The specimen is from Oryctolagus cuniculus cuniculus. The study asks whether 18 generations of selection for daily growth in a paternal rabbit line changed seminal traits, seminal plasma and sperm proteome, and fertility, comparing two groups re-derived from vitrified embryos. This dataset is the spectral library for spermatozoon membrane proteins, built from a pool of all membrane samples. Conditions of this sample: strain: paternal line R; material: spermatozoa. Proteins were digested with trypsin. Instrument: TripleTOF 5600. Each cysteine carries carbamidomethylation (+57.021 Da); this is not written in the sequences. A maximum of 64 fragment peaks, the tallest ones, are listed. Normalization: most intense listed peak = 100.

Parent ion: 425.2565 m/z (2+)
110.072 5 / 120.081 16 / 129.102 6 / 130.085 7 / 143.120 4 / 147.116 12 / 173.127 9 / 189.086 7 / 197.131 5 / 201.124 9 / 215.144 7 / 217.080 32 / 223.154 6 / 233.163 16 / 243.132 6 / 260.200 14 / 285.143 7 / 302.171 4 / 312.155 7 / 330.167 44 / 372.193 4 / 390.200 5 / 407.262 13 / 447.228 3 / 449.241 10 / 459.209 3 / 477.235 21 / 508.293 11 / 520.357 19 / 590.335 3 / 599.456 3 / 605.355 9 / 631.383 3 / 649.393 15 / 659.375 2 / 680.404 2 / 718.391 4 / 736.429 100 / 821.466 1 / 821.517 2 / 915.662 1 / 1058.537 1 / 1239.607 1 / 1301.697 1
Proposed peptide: ISELFIK 50%; alternatively LSEIFLK 50%
Neutral mass: 848.498 Da
Marked peaks (best match):
* 147.116 = y1
* 260.200 = y2
* 407.262 = y3
* 520.357 = y4
* 649.393 = y5
* 736.429 = y6
* 201.124 = b2
* 330.167 = b3
* 129.102 = y1-H2O
* 130.085 = y1-NH3
* 631.383 = y5-H2O
* 312.155 = b3-H2O
* 173.127 = a2
* 302.171 = a3
* 477.235 = internal SELF
* 120.081 = imm F